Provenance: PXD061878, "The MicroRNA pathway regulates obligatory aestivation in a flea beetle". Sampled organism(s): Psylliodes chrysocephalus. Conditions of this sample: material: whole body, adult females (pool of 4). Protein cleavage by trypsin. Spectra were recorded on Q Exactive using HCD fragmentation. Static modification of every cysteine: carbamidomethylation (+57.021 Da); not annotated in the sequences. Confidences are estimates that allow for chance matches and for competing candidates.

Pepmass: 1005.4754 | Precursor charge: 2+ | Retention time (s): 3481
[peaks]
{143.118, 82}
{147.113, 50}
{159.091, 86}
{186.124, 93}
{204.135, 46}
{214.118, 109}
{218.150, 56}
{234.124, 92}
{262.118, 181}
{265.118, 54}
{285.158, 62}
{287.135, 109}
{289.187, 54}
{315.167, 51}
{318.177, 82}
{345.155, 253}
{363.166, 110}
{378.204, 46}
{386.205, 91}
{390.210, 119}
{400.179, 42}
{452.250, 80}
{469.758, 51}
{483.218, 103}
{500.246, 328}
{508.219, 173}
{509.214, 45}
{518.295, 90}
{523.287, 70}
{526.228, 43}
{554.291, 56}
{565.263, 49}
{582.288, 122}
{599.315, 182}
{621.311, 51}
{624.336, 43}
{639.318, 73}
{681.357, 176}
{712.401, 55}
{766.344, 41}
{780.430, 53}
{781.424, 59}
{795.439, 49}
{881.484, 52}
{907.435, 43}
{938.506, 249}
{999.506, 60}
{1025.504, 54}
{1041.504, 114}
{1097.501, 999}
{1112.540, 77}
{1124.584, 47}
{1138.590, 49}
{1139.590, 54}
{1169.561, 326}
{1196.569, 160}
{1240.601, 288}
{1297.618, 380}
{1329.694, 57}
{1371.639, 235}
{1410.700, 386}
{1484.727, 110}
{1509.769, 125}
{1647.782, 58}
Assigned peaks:
y1 +K 147.113
y2 +A 218.150
y3 +A 289.187
y4 +Y 452.250
y5 +A 523.287
y6 +T 624.336
y7 +G 681.357
y8 +V 780.430
y10 +CT 1041.504
y11 +A 1112.540
y12 +G 1169.561
y13 +A 1240.601
y14 +M 1371.639
y15 +L 1484.727
y16 +Y 1647.782
b2 +NF 262.118
b3 +T 363.166
b4 +Y 526.228
b5 +L 639.318
b3-H2O 345.155
b4-H2O 508.219
a2 234.124
internal TYL 378.204
Rank 1: NFTYLMAGACTVGTAYAAK
Match confidence: secure, 99%
Modifications: only the fixed ones | Elemental formula: C89H136N22O27S2 | Precursor mass error: -1.2 ppm | Protein: Cytochrome b-c1 complex subunit Rieske, mitochondrial (PSYICH_LOCUS13911, A0A9P0DAI0) | Observed mass: 2008.936 Da
Further peaks fit a co-eluting peptide: NVTNAVITVPAYFNDSQR, charge 2, m/z 1005.01; its peaks: b2 214.118, b3 315.167, y3 390.210, b5 500.246, b6 599.315, b7 712.401, y6 766.344, y9 1097.501, y10 1196.569, y11 1297.618, y12 1410.700, y13 1509.769